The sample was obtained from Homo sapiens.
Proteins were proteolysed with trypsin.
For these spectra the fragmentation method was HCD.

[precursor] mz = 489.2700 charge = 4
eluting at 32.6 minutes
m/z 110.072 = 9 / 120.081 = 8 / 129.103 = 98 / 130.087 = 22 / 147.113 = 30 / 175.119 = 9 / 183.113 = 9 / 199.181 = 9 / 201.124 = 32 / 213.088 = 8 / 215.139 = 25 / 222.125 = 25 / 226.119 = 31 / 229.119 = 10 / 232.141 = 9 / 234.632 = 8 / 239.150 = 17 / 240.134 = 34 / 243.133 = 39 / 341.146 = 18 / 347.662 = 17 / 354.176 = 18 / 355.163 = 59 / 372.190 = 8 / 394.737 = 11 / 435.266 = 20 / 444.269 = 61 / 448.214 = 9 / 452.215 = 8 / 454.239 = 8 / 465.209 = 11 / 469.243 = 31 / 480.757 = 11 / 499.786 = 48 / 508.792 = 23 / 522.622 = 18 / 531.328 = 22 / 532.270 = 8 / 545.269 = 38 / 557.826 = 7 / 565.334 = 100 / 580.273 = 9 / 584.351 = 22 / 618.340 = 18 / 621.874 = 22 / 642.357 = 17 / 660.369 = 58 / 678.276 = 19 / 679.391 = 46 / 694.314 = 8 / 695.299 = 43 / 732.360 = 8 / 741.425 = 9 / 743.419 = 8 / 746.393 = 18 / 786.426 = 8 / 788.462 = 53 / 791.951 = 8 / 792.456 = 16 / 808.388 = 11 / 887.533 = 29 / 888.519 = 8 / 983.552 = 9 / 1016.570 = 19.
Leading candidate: QKDPQDILEVKERVEK, 99%
PTMs: none; Elemental formula: C84H144N24O29; Calculated mass: 1953.0531 Da; Explained intensity: 77%; Cleavages seen: 11 of 15; Taxon: Homo sapiens; Measured neutral mass: 1953.051 Da; Residues whose order the peaks leave open: Q1-D3, R13-E15
Ions assigned: [(147.113, "y1 +K"), (531.328, "y4 +RVE"), (660.369, "y5 +E"), (788.462, "y6 +K"), (394.737, "y6 2+"), (887.533, "y7 +V"), (444.269, "y7 2+"), (1016.570, "y8 +E"), (508.792, "y8 2+"), (565.334, "y9 2+ +L"), (621.874, "y10 2+ +I"), (679.391, "y11 2+ +D"), (743.419, "y12 2+ +Q"), (791.951, "y13 2+ +P"), (372.190, "b3 +QKD"), (469.243, "b4 +P"), (129.103, "y1-H2O"), (130.087, "y1-NH3"), (642.357, "y5-H2O"), (435.266, "y7-H2O 2+"), (499.786, "y8-H2O 2+"), (239.150, "b2-H2O"), (240.134, "b2-NH3"), (354.176, "b3-H2O"), (355.163, "b3-NH3"), (452.215, "b4-NH3"), (226.119, "b4-H2O 2+"), (580.273, "b5-NH3"), (694.314, "b6-H2O"), (695.299, "b6-NH3"), (347.662, "b6-H2O 2+"), (808.388, "b7-NH3"), (201.124, "internal-DI-CO"), (213.088, "internal-DP"), (215.139, "internal-LE-CO"), (229.119, "internal-DI"), (243.133, "internal-LE"), (341.146, "internal-DPQ")]